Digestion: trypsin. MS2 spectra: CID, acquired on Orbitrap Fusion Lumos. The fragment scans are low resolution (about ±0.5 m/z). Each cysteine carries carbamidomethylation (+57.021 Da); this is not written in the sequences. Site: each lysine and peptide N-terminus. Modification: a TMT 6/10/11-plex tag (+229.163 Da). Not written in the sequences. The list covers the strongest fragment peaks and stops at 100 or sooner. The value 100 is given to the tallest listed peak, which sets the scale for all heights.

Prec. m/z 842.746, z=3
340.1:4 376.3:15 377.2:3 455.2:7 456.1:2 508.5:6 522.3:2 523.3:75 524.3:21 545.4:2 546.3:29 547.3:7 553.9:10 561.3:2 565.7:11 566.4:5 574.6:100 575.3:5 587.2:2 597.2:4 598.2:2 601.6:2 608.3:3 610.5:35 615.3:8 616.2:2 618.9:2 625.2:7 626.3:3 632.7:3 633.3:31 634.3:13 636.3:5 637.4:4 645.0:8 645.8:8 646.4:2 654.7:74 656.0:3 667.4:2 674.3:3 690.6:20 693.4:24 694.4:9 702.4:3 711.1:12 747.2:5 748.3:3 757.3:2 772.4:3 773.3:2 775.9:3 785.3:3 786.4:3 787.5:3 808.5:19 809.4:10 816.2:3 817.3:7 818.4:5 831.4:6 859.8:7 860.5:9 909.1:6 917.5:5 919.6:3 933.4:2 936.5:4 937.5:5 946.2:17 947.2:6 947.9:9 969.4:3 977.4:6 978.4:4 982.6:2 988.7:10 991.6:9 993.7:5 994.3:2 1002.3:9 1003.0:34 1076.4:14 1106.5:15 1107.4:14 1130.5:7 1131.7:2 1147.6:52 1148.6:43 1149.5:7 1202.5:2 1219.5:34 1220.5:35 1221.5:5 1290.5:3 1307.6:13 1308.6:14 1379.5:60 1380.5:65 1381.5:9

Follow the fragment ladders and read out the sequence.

Converting the precursor at m/z 842.746 (3+) to neutral mass gives 2525.216 Da.

y-ion ladder, read starting at the C-terminus, from H2O plus a proton (19.018):
y1 376.3: +357.3 = K(+229.16)
y2 523.3: +147.0 = F
y3 636.3: +113.0 = L/I
y4 693.4: +57.1 = G
y5 808.5: +115.1 = D
y6 936.5: +128.0 = Q
y8 1147.6: +211.1 = a mass that would fit N + P
y9 1307.6: +160.0 = C(+57.02)
Gap between the last y ion and the whole peptide (MH+): 1218.6 = an unresolved gap

b ions in order from the N-terminus, measured from a proton (1.007):
b? 546.3: +545.3 = a mass that would fit C(+57.02) + R, after taking off the terminal +229.16
b? 633.3: +87.0 = S
b? 817.3: +184.0 = a mass that would fit A + L/I, or P + S
b? 977.4: +160.1 = C(+57.02)
b? 1106.5: +129.1 = E
b? 1219.5: +113.0 = L/I
b? 1379.5: +160.0 = C(+57.02)

So far the sequence reads {545.3}S{184.0}CELC{211.1}QDGLFK, with masses in place of the unread parts. Read L as L or I.

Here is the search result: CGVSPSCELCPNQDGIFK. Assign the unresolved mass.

- (+229.16)-C(+57.02)GV: calculated 545.283, observed 545.3
- PS: calculated 184.085, observed 184.0
- PN: calculated 211.096, observed 211.1
Calculated mass 2525.212 Da; observed 2525.216 Da.

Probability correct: 99%
Marked peaks: 376.3 (y1) | 377.2 (y1 M+1) | 523.3 (y2) | 524.3 (y2 M+1) | 546.3 (b3) | 547.3 (b3 M+1) | 553.9 (b8²⁺) | 574.6 (y8²⁺) | 610.5 (b9²⁺) | 615.3 (b4-H2O) | 616.2 (b4-H2O M+1) | 633.3 (b4) | 634.3 (b4 M+1) | 636.3 (y3) | 654.7 (y9²⁺) | 690.6 (b10²⁺) | 693.4 (y4) | 694.4 (y4 M+1) | 711.1 (y10²⁺) | 808.5 (y5) | 809.4 (y5 M+1) | 817.3 (b6) | 936.5 (y6) | 946.2 (b15²⁺) | 947.9 (y14²⁺) | 977.4 (b7) | 978.4 (b7 M+1) | 1002.3 (b16²⁺) | 1076.4 (b17²⁺) | 1106.5 (b8) | 1130.5 (y8-NH3) | 1131.7 (y8-NH3 M+1) | 1147.6 (y8) | 1148.6 (y8 M+1) | 1219.5 (b9) | 1307.6 (y9) | 1379.5 (b10)